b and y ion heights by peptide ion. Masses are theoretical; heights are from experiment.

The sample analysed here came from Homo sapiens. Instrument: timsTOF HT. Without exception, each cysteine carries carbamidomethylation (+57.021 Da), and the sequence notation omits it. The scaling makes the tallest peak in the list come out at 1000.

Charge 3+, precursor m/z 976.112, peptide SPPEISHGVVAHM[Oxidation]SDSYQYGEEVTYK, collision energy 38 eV
411.224 | 692 [y3]
524.271 | 419 [b5]
606.312 | 752 [b12(2+)]
825.399 | 214 [y7]
905.907 | 410 [b17(2+)]
926.888 | 530 [y15(2+)]
962.407 | 718 [y16(2+)]
969.936 | 573 [b18(2+)]
1051.468 | 479 [b19(2+)]
1116.521 | 376 [y9]
1371.621 | 1000 [y24(2+)]
1390.611 | 709 [b25(2+)]

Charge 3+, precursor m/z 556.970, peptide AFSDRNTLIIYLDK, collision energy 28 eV
219.113 | 145 [b2]
262.140 | 200 [y2]
306.145 | 53 [b3]
326.189 | 96 [y5(2+)]
375.224 | 98 [y3]
396.685 | 88 [b7(2+)]
453.227 | 103 [b8(2+)]
509.769 | 146 [b9(2+)]
538.287 | 375 [y4]
566.311 | 48 [b10(2+)]
577.273 | 56 [b5]
624.869 | 92 [y10(2+)]
651.371 | 523 [y5]
682.383 | 39 [y11(2+)]
691.316 | 204 [b6]
704.385 | 136 [b12(2+)]
725.899 | 1000 [y12(2+)]
764.455 | 786 [y6]
792.363 | 371 [b7]
799.433 | 149 [y13(2+)]
877.539 | 71 [y7]
905.448 | 92 [b8]
978.587 | 93 [y8]
1018.532 | 76 [b9]
1131.616 | 28 [b10]

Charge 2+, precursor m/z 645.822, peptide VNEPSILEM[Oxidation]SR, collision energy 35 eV
214.119 | 500 [b2]
343.161 | 739 [b3]
409.186 | 543 [y3]
538.229 | 685 [y4]
640.330 | 598 [b6]
651.313 | 750 [y5]
764.397 | 652 [y6]
851.429 | 565 [y7]
948.482 | 1000 [y8]
1077.525 | 750 [y9]
1191.567 | 380 [y10]

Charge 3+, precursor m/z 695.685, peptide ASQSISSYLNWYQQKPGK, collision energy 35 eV
287.135 | 529 [b3]
301.187 | 424 [y3]
374.167 | 378 [b4]
429.282 | 174 [y4]
487.251 | 360 [b5]
517.775 | 273 [y8(2+)]
557.341 | 302 [y5]
574.796 | 518 [y9(2+)]
631.338 | 436 [y10(2+)]
685.399 | 715 [y6]
712.870 | 518 [y11(2+)]
756.386 | 465 [y12(2+)]
799.902 | 1000 [y13(2+)]
848.462 | 884 [y7]
856.444 | 291 [y14(2+)]
899.960 | 704 [y15(2+)]
963.989 | 436 [y16(2+)]
1007.505 | 349 [y17(2+)]
1034.542 | 401 [y8]
1051.505 | 203 [b10]
1148.585 | 151 [y9]
1261.669 | 209 [y10]